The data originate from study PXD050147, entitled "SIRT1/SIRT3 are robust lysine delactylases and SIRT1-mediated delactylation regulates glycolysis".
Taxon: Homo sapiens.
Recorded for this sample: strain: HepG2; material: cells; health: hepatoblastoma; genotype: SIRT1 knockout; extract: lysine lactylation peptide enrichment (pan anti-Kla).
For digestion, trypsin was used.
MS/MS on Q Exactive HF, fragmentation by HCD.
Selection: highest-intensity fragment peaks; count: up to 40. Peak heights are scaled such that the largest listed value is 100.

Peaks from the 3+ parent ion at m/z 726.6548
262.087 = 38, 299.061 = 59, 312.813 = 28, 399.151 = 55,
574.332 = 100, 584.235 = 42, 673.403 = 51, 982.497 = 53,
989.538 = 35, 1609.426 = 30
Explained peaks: b2 = 262.087, y4 = 574.332, y5 = 673.403, y8 = 989.538
Candidate sequences:
1) TC[+57.0215]TYEGC[+57.0215]SETTSQVAK[+72.0211]QR [weak, 40%]
Neutral mass: 2176.943 Da